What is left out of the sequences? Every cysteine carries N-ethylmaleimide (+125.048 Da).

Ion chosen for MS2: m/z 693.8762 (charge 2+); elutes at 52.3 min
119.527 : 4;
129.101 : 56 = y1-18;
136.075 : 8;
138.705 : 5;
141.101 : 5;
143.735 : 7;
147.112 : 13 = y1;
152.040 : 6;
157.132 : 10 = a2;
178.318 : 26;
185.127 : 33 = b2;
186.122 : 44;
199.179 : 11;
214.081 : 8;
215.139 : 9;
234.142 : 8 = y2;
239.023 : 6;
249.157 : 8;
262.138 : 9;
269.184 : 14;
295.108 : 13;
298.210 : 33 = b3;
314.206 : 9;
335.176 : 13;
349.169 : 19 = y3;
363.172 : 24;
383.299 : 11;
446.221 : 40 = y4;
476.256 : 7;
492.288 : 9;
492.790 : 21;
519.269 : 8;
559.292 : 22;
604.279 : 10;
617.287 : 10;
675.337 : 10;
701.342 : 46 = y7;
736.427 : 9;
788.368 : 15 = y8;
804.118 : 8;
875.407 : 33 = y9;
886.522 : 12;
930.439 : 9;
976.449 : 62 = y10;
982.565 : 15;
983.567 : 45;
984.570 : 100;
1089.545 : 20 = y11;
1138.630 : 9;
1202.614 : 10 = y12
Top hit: LALLTSSPSAPDSK (confidence 0.99)
Mods: none
Molecular formula: C60H103N15O22
Precursor mass error: -1.7 ppm
Explained intensity: 42%
Bonds covered: 10 of 13
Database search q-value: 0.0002
Neutral mass: 1385.738 Da
Residues whose order the peaks leave open: L1-A2, P8-A10

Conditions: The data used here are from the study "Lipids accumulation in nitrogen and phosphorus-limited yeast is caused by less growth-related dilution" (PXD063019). The study's record names Yarrowia lipolytica and Rhodotorula toruloides. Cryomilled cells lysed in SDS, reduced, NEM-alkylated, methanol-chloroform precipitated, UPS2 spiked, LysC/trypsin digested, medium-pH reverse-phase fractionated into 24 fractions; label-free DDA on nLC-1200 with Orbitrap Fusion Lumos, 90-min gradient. Recorded for this sample: strain: IFO0880; material: cells; method: label-free data-dependent acquisition, Orbitrap Fusion Lumos. The digest was prepared with trypsin. Acquired with HCD fragmentation.